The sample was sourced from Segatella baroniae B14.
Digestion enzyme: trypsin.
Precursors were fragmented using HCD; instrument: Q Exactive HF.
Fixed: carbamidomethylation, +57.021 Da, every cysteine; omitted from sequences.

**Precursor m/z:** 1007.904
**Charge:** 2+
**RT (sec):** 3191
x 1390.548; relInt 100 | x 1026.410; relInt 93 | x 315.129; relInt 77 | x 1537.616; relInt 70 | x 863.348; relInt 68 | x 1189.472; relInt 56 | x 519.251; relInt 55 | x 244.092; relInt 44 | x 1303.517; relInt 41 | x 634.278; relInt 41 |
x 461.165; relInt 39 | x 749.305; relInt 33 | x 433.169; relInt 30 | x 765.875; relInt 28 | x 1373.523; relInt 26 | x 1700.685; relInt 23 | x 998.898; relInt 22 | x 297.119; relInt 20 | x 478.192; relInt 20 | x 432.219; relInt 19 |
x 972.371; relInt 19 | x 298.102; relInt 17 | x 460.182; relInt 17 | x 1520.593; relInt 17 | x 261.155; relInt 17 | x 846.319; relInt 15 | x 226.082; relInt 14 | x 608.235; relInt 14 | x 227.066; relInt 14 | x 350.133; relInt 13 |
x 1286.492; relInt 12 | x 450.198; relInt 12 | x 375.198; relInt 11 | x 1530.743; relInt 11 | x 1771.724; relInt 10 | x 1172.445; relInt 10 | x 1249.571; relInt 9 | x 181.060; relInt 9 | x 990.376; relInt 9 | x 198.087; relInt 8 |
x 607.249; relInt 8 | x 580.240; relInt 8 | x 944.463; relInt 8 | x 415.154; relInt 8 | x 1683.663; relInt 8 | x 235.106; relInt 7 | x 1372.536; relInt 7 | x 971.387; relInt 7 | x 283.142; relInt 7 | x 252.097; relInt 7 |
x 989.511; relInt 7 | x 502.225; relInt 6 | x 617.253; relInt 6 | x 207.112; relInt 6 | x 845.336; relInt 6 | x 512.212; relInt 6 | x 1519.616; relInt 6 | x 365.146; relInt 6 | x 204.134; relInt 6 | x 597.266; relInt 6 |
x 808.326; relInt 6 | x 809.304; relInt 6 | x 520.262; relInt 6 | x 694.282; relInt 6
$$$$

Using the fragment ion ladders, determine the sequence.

Neutral precursor mass: 2013.793 Da, from m/z 1007.904 at charge 2+.

The y ladder begins at 19.018 (water plus a proton) and is read from the C-terminus:
y2 204.134: +185.116 = possibly G + K
y3 261.155: +57.021 = G
y4 375.198: +114.043 = N
y5 432.219: +57.021 = G
y6 519.251: +87.032 = S
y7 634.278: +115.027 = D
y8 749.305: +115.027 = D
y9 863.348: +114.043 = N
y10 1026.410: +163.062 = Y
y11 1189.472: +163.062 = Y
y12 1303.517: +114.045 = N
y13 1390.548: +87.031 = S
y14 1537.616: +147.068 = F
y15 1700.685: +163.069 = Y
y16 1771.724: +71.039 = A
Mass difference, last y ion to MH+: 243.08 = possibly D + Q, or E + N

b ions in order from the N-terminus, measured from a proton (1.007):
b2 244.092: +243.085 = possibly D + Q, or E + N, or G + W
b3 315.129: +71.037 = A
b4 478.192: +163.063 = Y

Result: <243.085>AYFSNYYNDDSGNG<185.116>, incomplete where a mass is shown.

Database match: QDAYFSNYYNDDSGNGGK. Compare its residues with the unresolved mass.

243.085 = QD (calculated 243.086)
185.116 = GK (calculated 185.116)
Whole peptide: calculated 2013.798 Da, measured 2013.793.

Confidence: firm
What each peak is: 204.134: y2; 207.112: internal AY-28; 226.082: b2-18; 227.066: b2-17; 235.106: internal AY; 244.092: b2; 261.155: y3; 297.119: b3-18; 298.102: b3-17; 315.129: b3; 350.133: internal DAY; 365.146: internal SNY; 375.198: y4; 432.219: y5; 450.198: a4; 460.182: b4-18; 461.165: b4-17; 478.192: b4; 502.225: y6-17; 512.212: internal YFSN; 519.251: y6; 607.249: b5-18; 608.235: b5-17; 617.253: y7-17; 634.278: y7; 694.282: b6-18; 749.305: y8; 808.326: b7-18; 809.304: b7-17; 845.336: y9-18; 846.319: y9-17; 863.348: y9; 971.387: b8-18; 972.371: b8-17; 998.898: parent-18(2+); 1026.410: y10; 1172.445: y11-17; 1189.472: y11; 1286.492: y12-17; 1303.517: y12; 1372.536: y13-18; 1373.523: y13-17; 1390.548: y13; 1519.616: y14-18; 1520.593: y14-17; 1537.616: y14; 1683.663: y15-17; 1700.685: y15; 1771.724: y16